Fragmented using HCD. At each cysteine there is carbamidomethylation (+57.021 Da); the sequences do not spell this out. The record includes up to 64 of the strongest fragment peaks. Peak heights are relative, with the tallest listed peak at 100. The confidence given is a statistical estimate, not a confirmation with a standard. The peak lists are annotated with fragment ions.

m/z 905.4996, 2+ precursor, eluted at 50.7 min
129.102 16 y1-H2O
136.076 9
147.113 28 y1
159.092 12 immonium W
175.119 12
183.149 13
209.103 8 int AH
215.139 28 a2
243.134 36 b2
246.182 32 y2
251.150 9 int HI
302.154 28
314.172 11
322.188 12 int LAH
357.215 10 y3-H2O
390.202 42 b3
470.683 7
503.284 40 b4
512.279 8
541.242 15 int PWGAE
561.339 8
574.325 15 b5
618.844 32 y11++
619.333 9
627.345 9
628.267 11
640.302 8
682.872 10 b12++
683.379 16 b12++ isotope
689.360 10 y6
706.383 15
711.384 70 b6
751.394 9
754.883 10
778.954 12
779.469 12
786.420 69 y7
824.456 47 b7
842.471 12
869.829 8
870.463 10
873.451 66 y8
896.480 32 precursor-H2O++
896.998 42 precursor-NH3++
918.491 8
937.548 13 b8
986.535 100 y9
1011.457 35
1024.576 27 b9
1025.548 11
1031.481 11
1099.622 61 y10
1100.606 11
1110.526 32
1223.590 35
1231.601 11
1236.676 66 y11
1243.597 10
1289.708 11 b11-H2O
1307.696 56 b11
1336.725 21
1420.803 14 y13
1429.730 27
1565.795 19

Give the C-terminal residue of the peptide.
Lysine, K.

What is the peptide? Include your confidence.
ELFLAHILSPWGAEVK [firm]